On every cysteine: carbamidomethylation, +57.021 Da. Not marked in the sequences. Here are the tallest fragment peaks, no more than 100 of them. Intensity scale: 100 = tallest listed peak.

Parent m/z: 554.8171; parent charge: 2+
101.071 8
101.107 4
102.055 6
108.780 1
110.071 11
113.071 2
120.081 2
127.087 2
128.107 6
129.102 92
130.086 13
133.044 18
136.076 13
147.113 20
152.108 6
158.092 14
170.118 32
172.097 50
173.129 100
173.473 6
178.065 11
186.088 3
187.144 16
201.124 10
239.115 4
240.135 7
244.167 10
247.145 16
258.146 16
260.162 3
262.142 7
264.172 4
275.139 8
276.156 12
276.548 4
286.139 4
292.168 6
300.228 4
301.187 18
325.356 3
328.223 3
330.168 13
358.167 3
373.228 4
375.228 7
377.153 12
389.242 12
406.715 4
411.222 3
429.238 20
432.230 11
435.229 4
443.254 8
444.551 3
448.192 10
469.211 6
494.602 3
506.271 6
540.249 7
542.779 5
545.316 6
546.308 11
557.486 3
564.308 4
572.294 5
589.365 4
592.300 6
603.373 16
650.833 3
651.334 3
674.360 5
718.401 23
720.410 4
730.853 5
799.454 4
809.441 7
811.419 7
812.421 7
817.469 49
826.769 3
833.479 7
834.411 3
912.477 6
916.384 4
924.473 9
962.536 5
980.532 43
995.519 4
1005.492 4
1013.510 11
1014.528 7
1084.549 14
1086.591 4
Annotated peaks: 147.113 = y1 +K, 276.156 = y2 +E, 389.242 = y3 +L, 603.373 = y4 +K[hydroxyisobutyryl], 718.401 = y5 +D, 817.469 = y6 +V, 980.532 = y7 +Y, 292.168 = b2 +KY, 833.479 = b6, 129.102 = y1-H2O, 130.086 = y1-NH3, 258.146 = y2-H2O, 799.454 = y6-H2O, 275.139 = b2-NH3, 373.228 = b3-H2O, 101.107 = a1, 264.172 = a2, 546.308 = p-NH3++, 429.238 = int VDK[hydroxyisobutyryl], 443.254 = int DK[hydroxyisobutyryl]L, 572.294 = int DK[hydroxyisobutyryl]LE, 592.300 = int YVDK[hydroxyisobutyryl], 102.055 = immonium E, 136.076 = immonium Y
Shortlist:
1. KYVDK[hydroxyisobutyryl]LEK - 0.90
Calculated monoisotopic mass: 1107.6176 Da
Mass error: +1.9 ppm
Cleavages seen: 7 of 7
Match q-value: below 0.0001
Measured neutral mass: 1107.620 Da
Order not fixed by the main ion series: none

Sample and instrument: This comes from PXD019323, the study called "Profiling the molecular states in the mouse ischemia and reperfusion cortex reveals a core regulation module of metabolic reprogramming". The sample derives from Mus musculus. Digestion was done with trypsin. Measured on Q Exactive Plus (HCD).